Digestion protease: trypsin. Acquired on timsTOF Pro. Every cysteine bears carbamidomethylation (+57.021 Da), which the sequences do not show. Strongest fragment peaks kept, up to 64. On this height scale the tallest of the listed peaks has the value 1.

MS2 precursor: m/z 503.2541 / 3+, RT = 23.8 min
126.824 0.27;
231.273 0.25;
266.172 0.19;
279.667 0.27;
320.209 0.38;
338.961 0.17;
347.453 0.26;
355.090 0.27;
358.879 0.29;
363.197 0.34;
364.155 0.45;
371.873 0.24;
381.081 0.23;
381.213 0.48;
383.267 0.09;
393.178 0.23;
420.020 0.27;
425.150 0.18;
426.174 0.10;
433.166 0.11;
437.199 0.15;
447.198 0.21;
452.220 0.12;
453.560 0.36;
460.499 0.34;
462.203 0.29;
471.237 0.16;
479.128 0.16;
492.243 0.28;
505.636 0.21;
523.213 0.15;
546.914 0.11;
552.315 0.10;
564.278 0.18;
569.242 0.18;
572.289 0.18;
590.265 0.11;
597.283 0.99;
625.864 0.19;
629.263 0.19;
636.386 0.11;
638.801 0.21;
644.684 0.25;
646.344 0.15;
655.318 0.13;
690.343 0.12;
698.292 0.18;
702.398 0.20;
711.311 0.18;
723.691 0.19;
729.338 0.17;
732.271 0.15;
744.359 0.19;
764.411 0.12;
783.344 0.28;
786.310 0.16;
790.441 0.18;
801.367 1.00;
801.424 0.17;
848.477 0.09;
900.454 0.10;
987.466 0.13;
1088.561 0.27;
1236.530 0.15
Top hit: KHPGTSVGFSEFSK
Match probability: 99%
Monoisotopic mass: 1506.7467 Da | Intensity explained: 27% | Backbone bonds with an ion: 7 of 13 | From protein: High mobility group protein B2 (hmgb2a, A0A8D0A4B4) | Position in protein: 35-48 | Precursor neutral mass: 1506.740 Da | Residues the ladder does not order: H2-T5, S10-E11, F12-K14
Assigned peaks:
y3-H2O	363.197
y3	381.213
y4-H2O	492.243
b11²⁺	564.278
y5	597.283
y13²⁺	690.343
y6	744.359
b8	764.411
y7	801.367
y8	900.454
y9	987.466